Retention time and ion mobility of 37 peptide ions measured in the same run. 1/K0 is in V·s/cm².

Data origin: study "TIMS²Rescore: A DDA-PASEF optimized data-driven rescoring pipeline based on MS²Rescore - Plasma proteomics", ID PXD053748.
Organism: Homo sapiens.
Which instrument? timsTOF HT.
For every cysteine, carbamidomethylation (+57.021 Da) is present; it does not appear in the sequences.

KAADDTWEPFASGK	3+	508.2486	38.5	0.777
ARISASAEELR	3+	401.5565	19.3	0.763
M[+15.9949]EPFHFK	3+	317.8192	26.5	0.667
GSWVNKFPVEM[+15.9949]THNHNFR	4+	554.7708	35.9	0.818
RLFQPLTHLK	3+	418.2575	34.8	0.755
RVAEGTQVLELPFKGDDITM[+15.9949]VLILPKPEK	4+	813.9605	51.3	1.077
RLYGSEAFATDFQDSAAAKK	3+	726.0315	40.8	0.984
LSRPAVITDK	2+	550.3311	19.9	0.894
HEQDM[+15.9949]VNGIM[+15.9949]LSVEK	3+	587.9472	36.2	0.868
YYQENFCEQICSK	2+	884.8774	37.7	1.079
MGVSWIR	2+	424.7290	44.4	0.768
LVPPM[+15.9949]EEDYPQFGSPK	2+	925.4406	46.2	1.166
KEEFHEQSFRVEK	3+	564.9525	18.9	0.846
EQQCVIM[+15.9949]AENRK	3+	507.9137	11.3	0.805
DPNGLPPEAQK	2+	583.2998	19.0	0.860
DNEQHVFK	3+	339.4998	10.2	0.691
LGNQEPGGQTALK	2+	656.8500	17.6	0.927
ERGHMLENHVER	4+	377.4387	7.8	0.746
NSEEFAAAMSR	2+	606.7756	29.6	0.896
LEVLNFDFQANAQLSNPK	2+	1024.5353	51.4	1.217
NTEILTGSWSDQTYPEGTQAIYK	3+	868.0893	49.2	1.070
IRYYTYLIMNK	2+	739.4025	46.9	1.034
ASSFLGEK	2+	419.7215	21.4	0.759
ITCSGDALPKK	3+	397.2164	12.4	0.723
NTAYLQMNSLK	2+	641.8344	40.0	0.960
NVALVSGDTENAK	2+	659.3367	23.2	0.943
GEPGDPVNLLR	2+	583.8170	46.0	0.890
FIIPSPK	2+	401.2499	44.2	0.796
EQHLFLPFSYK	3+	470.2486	49.8	0.756
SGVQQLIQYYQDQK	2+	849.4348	48.8	1.094
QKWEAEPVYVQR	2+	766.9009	32.0	1.030
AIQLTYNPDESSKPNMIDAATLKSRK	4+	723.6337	44.9	1.006
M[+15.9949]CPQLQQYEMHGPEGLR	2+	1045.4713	41.6	1.165
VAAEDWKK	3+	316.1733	10.4	0.700
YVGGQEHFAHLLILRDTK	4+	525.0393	45.5	0.830
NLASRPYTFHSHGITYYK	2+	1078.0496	31.7	1.241
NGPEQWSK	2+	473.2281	12.4	0.780